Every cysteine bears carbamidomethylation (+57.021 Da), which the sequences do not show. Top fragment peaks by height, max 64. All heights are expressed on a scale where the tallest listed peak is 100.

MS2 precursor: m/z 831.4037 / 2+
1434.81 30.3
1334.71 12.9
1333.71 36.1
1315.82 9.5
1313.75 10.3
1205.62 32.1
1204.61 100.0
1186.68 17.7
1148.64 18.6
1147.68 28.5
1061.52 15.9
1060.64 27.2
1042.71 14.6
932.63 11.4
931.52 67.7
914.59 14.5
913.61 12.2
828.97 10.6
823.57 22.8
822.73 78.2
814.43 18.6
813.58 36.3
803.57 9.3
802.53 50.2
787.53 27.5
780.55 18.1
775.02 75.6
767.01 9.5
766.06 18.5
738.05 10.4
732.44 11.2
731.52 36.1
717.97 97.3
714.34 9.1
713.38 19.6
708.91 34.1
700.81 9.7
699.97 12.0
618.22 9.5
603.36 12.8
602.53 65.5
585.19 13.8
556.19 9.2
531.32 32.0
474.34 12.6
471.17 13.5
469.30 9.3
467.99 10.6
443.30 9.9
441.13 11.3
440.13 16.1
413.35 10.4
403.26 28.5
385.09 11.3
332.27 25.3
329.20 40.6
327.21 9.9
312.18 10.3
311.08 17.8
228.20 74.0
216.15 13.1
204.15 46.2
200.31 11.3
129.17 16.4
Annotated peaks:
| m/z | ion |
|---|---|
| 129.17 | y1-H2O |
| 200.31 | a2 |
| 204.15 | y2 |
| 228.20 | b2 |
| 311.08 | b3-H2O |
| 329.20 | b3 |
| 332.27 | y3 |
| 403.26 | y4 |
| 440.13 | b4-H2O |
| 474.34 | y5 |
| 531.32 | y6 |
| 585.19 | b6-NH3 |
| 602.53 | y7 |
| 603.36 | y7 isotope |
| 713.38 | b7-H2O |
| 717.97 | y15++ |
| 731.52 | y8 |
| 732.44 | y8 isotope |
| 775.02 | y16++ |
| 802.53 | y9 |
| 803.57 | y9 isotope |
| 822.73 | precursor-H2O++ |
| 913.61 | b9-H2O or y10-H2O |
| 914.59 | y10-NH3 or b9-NH3 |
| 931.52 | y10 or b9 |
| 1042.71 | b10-H2O or y11-H2O |
| 1060.64 | y11 or b10 |
| 1147.68 | y12 |
| 1148.64 | y12 isotope |
| 1186.68 | y13-H2O |
| 1204.61 | y13 |
| 1205.62 | y13 isotope |
| 1313.75 | b14-NH3 |
| 1333.71 | y14 |
| 1334.71 | y14 isotope |
| 1434.81 | y15 |
Candidates, best first:
#1 INTEGSEEAEAGAAKGK 99%
Modifications: none | Elemental formula: C67H112N20O29 | Calculated monoisotopic mass: 1660.7904 Da | Share of listed intensity explained: 75% | Bond coverage: 13 of 16 | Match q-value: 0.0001 | Protein: Ferritin-like domain-containing protein (KEC54_20385, A0AAX3WBF3) | Location: 158-174 | Residues the ladder does not order: S6-E8, G16-K17

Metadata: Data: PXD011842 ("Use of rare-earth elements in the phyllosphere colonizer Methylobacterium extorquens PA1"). This one is from Methylorubrum extorquens PA1. Peptides were produced with trypsin as the protease. Spectra were acquired by HCD fragmentation; the instrument was Orbitrap Fusion. Fragments were measured at unit resolution, so match them within 0.5 m/z.